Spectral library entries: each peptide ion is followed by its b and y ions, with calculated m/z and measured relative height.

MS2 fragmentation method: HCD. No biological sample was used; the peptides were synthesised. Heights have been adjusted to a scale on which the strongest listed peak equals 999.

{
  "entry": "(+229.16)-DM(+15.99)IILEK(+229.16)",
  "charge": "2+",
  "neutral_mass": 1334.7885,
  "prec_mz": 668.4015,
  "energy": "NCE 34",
  "mass_to_charge": [345.1971, 376.2757, 492.2325, 505.3183, 605.3166, 618.4024, 718.4007, 731.4865, 831.4847, 844.5705, 960.5273, 991.6059],
  "height": [999, 999, 290, 589, 260, 919, 250, 579, 110, 200, 100, 50],
  "ann": ["b1", "y1", "b2", "y2", "b3", "y3", "b4", "y4", "b5", "y5", "b6", "y6"]
}

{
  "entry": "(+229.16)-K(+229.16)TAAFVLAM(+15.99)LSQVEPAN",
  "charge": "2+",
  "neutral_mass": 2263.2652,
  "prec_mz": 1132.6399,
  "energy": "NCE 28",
  "mass_to_charge": [133.0608, 204.0979, 301.1506, 430.1932, 529.2617, 587.4281, 630.9077, 657.3203, 704.4254, 744.3522, 759.5129, 760.9674, 804.4834, 830.5500, 857.4363, 868.5127, 918.0469, 977.6184, 982.5682, 1031.0946, 1066.6132, 1076.6869, 1189.7709, 1260.8080, 1407.8434, 1520.9275, 1736.0181, 1835.0865, 1964.1292],
  "height": [20, 50, 490, 90, 10, 30, 40, 20, 110, 30, 20, 140, 130, 30, 20, 290, 450, 40, 999, 30, 110, 70, 70, 70, 30, 30, 20, 20, 20],
  "ann": ["y1", "y2", "y3", "y4", "y5", "b1", "b8^2+", "y6", "b9^2+", "y7", "b3", "b10^2+", "b11^2+", "b4", "y8", "b12^2+", "b13^2+", "b5", "b14^2+", "b15^2+", "b16^2+", "b6", "b7", "b8", "b9", "b10", "b12", "b13", "b14"]
}

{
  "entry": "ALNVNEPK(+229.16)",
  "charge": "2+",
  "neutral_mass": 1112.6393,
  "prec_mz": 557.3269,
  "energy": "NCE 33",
  "mass_to_charge": [185.1284, 299.1714, 358.7107, 376.2757, 398.2398, 473.3285, 512.2827, 602.3711, 641.3253, 716.4140, 815.4824, 929.5254],
  "height": [130, 400, 10, 120, 60, 999, 30, 160, 60, 539, 110, 40],
  "ann": ["b2", "b3", "y4^2+", "y1", "b4", "y2", "b5", "y3", "b6", "y4", "y5", "y6"]
}

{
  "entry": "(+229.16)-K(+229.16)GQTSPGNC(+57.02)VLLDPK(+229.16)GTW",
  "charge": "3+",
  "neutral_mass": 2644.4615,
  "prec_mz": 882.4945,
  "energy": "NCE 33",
  "mass_to_charge": [205.0972, 294.2177, 306.1448, 386.7577, 409.2421, 437.2816, 480.7976, 557.8347, 587.4281, 614.8561, 694.8715, 720.4242, 744.4057, 772.5081, 800.9477, 817.4769, 843.4478, 857.4897, 873.5558, 915.0032, 932.5039, 960.5878, 1045.5880, 1114.6621, 1158.6720, 1228.7050, 1257.7405],
  "height": [30, 10, 10, 50, 90, 120, 330, 80, 50, 270, 679, 40, 470, 40, 330, 999, 40, 80, 50, 270, 170, 120, 130, 10, 120, 30, 20],
  "ann": ["y1", "b1^2+", "y2", "b3^2+", "y5^2+", "b4^2+", "b5^2+", "b7^2+", "b1", "b8^2+", "b9^2+", "y4", "b10^2+", "b3", "b11^2+", "y5", "y13^2+", "b12^2+", "b4", "b13^2+", "y6", "b5", "y7", "b7", "y8", "b8", "y9"]
}

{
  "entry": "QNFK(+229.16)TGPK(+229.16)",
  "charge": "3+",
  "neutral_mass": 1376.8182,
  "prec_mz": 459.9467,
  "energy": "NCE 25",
  "mass_to_charge": [237.1679, 243.1088, 265.6786, 316.2025, 374.2212, 376.2757, 390.1772, 424.7450, 453.2558, 473.3285, 494.8314, 530.3500, 568.3656, 625.3871, 631.3976, 905.5042],
  "height": [340, 130, 120, 40, 80, 250, 60, 40, 80, 999, 490, 629, 490, 120, 460, 10],
  "ann": ["y2^2+", "b2", "y3^2+", "y4^2+", "b4^2+", "y1", "b3", "b5^2+", "b6^2+", "y2", "y5^2+", "y3", "y6^2+", "y7^2+", "y4", "b6"]
}

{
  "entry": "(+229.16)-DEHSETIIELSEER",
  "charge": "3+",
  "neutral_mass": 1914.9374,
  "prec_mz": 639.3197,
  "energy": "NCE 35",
  "mass_to_charge": [175.1190, 304.1616, 306.1530, 345.1971, 349.6690, 414.1903, 464.7141, 474.2397, 520.2361, 521.2562, 611.2986, 762.3629, 875.4469, 988.5309, 1089.5786, 1218.6212],
  "height": [679, 110, 180, 999, 150, 180, 310, 180, 110, 50, 140, 250, 250, 70, 50, 40],
  "ann": ["y1", "y2", "b3^2+", "b1", "b4^2+", "b5^2+", "b6^2+", "b2", "y4", "b7^2+", "b3", "y6", "y7", "y8", "y9", "y10"]
}

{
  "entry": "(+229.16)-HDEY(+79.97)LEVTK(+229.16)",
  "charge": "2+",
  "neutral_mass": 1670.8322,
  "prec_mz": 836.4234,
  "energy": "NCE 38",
  "mass_to_charge": [367.2291, 376.2757, 477.3234, 482.2561, 576.3918, 611.2986, 705.4344, 818.5185, 854.3283, 967.4124, 1061.5481, 1096.4550, 1190.5907, 1195.5234, 1305.6177],
  "height": [619, 759, 619, 999, 360, 370, 270, 190, 230, 110, 110, 370, 150, 170, 220],
  "ann": ["b1", "y1", "y2", "b2", "y3", "b3", "y4", "y5", "b4", "b5", "y6", "b6", "y7", "b7", "y8"]
}

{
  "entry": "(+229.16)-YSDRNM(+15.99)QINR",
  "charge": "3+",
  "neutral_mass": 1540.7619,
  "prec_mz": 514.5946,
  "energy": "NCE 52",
  "mass_to_charge": [175.1190, 289.1619, 339.1736, 376.2004, 393.2336, 402.2459, 433.2219, 480.2656, 530.3045, 595.2925, 751.3936],
  "height": [999, 320, 30, 330, 380, 290, 250, 300, 230, 689, 30],
  "ann": ["y1", "y2", "y5^2+", "b4^2+", "b1", "y3", "b5^2+", "b2", "y4", "b3", "b4"]
}

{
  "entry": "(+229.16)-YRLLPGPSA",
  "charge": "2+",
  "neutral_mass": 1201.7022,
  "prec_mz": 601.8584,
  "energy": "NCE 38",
  "mass_to_charge": [177.0870, 274.1397, 331.1612, 388.2550, 393.2336, 428.2140, 436.7814, 465.2921, 513.8185, 541.2980, 549.3347, 557.3345, 662.4187, 775.5027, 810.4832, 929.5770],
  "height": [90, 939, 300, 380, 70, 999, 240, 400, 250, 80, 130, 320, 90, 210, 30, 170],
  "ann": ["y2", "y3", "y4", "b4^2+", "b1", "y5", "b5^2+", "b6^2+", "b7^2+", "y6", "b2", "b8^2+", "b3", "b4", "y8", "b6"]
}